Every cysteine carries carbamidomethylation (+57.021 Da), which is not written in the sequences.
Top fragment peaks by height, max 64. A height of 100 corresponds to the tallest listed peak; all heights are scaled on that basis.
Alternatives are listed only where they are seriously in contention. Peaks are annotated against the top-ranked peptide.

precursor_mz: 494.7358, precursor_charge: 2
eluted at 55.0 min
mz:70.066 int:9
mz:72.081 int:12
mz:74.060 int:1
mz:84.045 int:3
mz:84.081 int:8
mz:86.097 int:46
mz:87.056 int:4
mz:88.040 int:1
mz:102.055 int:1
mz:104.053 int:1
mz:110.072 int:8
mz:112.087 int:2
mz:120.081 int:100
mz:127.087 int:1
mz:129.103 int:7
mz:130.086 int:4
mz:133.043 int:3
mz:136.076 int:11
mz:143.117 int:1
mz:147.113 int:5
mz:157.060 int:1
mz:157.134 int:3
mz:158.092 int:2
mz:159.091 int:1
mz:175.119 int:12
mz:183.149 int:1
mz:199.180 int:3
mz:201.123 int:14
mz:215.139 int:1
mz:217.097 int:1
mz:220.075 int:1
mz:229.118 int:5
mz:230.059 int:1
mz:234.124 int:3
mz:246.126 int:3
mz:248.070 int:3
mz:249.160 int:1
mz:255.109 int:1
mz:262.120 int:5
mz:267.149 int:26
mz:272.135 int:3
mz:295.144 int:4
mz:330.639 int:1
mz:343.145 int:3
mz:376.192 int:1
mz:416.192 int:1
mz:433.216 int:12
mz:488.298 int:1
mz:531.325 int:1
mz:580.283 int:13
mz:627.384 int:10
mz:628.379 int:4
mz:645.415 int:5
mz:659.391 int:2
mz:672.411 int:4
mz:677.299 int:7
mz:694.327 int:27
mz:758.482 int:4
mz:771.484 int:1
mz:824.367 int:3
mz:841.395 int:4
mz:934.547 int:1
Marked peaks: 175.119 [y1 +R]; 376.192 [y3 +SN]; 433.216 [y4 +G]; 580.283 [y5 +F]; 694.327 [y6 +N]; 841.395 [y7 +F]; 295.144 [b2 +FF]; 158.092 [y1-17]; 272.135 [y2-17]; 416.192 [y4-17]; 677.299 [y6-17]; 824.367 [y7-17]; 267.149 [a2]; 234.124 [int(FN-28)]; 262.120 [int(FN)]; 87.056 [immonium N]; 112.087 [immonium R-17]; 120.081 [immonium F]
Sequence: FFNFGSNR (0.99)
PTMs: none | Calculated mass: 987.4563 Da | Matched intensity: 53% | Backbone bonds with an ion: 6 of 7 | Source protein: Regulator of G-protein signaling 7 (DPMN_034342, A0A9D4M6N8) | Location: 439-446 | Species: Dreissena polymorpha | Observed mass: 987.457 Da | Residues whose order the peaks leave open: S6-N7

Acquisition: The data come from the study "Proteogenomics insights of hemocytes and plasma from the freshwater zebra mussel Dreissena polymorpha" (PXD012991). Sampled organism(s): Dreissena polymorpha. Digested with trypsin. Instrument | Q Exactive.